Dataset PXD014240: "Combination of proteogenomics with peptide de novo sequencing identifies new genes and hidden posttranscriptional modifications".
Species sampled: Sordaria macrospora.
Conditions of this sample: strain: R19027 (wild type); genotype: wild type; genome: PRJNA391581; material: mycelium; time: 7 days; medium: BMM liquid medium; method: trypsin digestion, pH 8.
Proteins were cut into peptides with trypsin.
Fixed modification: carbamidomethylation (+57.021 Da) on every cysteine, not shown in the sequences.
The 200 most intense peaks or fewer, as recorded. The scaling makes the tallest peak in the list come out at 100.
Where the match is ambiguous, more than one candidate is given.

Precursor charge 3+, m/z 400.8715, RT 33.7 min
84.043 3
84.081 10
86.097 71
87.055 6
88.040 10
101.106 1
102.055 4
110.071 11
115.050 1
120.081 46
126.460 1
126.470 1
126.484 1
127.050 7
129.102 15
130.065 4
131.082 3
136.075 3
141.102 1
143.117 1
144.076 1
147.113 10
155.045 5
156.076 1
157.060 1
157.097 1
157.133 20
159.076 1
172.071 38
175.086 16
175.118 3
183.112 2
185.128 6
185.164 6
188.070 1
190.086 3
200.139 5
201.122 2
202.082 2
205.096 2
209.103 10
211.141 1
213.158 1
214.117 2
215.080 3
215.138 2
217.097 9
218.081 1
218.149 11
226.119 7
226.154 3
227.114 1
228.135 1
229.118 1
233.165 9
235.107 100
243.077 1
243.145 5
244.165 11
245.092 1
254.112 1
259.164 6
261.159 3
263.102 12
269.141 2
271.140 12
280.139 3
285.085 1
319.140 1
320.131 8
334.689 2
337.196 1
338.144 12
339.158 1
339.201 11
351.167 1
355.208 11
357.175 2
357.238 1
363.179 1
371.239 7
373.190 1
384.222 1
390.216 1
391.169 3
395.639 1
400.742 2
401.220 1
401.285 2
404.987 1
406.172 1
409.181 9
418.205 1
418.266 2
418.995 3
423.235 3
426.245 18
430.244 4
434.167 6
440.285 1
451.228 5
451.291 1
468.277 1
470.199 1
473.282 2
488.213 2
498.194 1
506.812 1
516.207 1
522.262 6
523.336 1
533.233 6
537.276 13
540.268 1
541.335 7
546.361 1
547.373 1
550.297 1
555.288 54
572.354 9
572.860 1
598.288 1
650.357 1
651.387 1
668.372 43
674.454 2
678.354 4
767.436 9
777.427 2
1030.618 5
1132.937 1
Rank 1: DFGNVIEAHAK, probability 99%
Modifications: none
Elemental formula: C53H81N15O17
Monoisotopic mass: 1199.5935 Da
Mass error: -0.7 ppm
Share of listed intensity explained: 70%
Bond coverage: 8 of 10
Protein match: Methionine aminopeptidase (SMACR_05865, A0A8S8ZI59)
Organism: Sordaria macrospora
Neutral mass: 1199.593 Da
Residues whose order the peaks leave open: D1-F2, G3-N4
Labelled peaks:
84.043	immonium E-H2O
84.081	immonium K-NH3
86.097	immonium L/I
87.055	immonium N
88.040	a1
101.106	immonium K
102.055	immonium E
110.071	immonium H
120.081	immonium F
129.102	y1-H2O
144.076	internal-GN-CO
147.113	y1
172.071	internal-GN
185.164	internal-VI-CO
200.139	y2-H2O
201.122	y2-NH3
205.096	internal-FG
209.103	internal-AH
213.158	internal-VI
214.117	internal-NV
218.149	y2
235.107	a2
245.092	b2-H2O
263.102	b2
269.141	y5-H2O^2
271.140	internal-GNV
280.139	internal-AHA
319.140	internal-FGN
334.689	y6^2
337.196	y3-H2O
338.144	internal-EAH
355.208	y3
384.222	y7^2
406.172	a4
409.181	internal-EAHA
418.205	internal-FGNV
426.245	y4
434.167	b4
451.228	internal-IEAH
516.207	b5-NH3
533.233	b5
537.276	y5-H2O
555.288	y5
650.357	y6-H2O
668.372	y6
767.436	y7